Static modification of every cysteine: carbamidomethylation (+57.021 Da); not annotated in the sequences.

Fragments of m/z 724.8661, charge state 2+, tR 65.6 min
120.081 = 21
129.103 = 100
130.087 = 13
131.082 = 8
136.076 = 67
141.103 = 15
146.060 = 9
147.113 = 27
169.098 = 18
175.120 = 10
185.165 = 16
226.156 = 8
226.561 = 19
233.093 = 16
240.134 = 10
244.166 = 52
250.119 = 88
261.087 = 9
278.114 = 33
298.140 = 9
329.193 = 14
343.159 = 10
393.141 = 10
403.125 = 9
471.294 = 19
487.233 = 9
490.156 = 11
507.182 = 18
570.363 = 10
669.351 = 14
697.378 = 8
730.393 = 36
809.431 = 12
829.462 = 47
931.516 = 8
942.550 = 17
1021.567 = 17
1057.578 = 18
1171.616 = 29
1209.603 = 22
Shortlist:
1. NYNDIVCVGGLPK - high
Modifications: only the fixed ones
Calculated mass: 1447.7129 Da
Intensity explained: 70%
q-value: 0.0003
Protein's organism: Fervidobacterium pennivorans
Precursor neutral mass: 1447.718 Da
Ion assignments: 129.103 is y1-H2O | 130.087 is y1-NH3 | 136.076 is immonium Y | 147.113 is y1 | 226.156 is y2-H2O | 244.166 is y2 | 250.119 is a2 | 261.087 is b2-NH3 | 278.114 is b2 | 343.159 is internal NDI | 393.141 is internal YND | 471.294 is y5 | 490.156 is b4-NH3 | 507.182 is b4 | 570.363 is y6 | 730.393 is y7 | 829.462 is y8 | 942.550 is y9 | 1057.578 is y10 | 1171.616 is y11

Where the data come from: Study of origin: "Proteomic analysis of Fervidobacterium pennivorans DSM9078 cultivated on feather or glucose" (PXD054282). The sample analysed here came from Fervidobacterium pennivorans DSM 9078. Recorded for this sample: strain: DSM 9078; genome: CP003260. Cleavage enzyme: trypsin. Acquisition was done on Orbitrap Exploris 480.